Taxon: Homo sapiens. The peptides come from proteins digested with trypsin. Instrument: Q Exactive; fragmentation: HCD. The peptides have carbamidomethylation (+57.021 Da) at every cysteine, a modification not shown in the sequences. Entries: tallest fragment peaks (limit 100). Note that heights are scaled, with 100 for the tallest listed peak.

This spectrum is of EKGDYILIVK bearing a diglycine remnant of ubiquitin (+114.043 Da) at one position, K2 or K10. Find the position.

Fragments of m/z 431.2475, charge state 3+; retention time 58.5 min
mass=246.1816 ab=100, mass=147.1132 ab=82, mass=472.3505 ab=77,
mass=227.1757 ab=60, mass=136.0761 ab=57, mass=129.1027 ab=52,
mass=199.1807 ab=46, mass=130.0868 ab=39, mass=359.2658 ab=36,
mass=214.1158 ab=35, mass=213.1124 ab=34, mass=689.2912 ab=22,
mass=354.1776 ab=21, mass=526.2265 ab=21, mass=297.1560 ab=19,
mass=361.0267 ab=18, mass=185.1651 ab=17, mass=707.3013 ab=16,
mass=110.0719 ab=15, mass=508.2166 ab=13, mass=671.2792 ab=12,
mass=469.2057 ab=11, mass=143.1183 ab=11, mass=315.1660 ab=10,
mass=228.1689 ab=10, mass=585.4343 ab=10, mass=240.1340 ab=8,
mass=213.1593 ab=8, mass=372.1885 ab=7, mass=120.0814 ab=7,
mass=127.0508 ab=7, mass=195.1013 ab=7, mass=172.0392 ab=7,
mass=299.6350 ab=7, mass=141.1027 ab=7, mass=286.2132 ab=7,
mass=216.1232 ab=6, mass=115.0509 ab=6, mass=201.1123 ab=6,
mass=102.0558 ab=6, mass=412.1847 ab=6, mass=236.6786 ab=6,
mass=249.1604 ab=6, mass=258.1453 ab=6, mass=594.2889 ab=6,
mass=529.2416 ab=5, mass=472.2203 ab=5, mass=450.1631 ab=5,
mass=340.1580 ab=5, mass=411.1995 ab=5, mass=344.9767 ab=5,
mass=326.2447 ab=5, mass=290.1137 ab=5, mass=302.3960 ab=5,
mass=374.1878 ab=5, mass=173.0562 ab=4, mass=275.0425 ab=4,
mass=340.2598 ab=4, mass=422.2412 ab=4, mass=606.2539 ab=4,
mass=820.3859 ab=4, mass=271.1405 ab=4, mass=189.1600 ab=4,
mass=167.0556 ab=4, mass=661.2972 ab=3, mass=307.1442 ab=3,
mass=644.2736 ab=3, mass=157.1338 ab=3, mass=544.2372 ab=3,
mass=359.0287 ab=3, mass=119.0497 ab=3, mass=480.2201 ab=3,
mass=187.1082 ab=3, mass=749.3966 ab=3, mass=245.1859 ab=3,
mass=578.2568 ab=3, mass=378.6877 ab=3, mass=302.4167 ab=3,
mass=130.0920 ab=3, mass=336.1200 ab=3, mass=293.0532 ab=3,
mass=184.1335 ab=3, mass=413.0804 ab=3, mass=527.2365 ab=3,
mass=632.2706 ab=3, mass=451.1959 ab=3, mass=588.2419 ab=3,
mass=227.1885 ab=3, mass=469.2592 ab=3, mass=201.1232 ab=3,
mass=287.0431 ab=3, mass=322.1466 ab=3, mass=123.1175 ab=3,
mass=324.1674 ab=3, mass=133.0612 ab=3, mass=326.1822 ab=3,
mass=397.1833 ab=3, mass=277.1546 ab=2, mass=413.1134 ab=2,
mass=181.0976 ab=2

The evidence from y1 at 147.1132, y2 at 246.1816 and y4 at 472.3505 fits K2 and not K10. The modified residue is K2: EK[+114.0429]GDYILIVK.

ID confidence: 99%
What each peak is:
mz,ion
147.1132,y1
246.1816,y2
359.2658,y3
472.3505,y4
236.6786,y4^2
585.4343,y5
372.1885,b2
544.2372,b4
707.3013,b5
820.3859,b6
129.1027,y1-18
130.0868,y1-17
228.1689,y2-18
354.1776,b2-18
411.1995,b3-18
412.1847,b3-17
526.2265,b4-18
689.2912,b5-18
102.0558,a1
173.0562,int. GD
185.1651,int. IV-28
199.1807,int. IL-28
213.1593,int. IV
227.1757,int. IL
249.1604,int. YI-28
277.1546,int. YI
326.2447,int. LIV
336.1200,int. GDY
340.2598,int. ILI
578.2568,int. K[+114.0429]GDY
136.0761,Imm-Y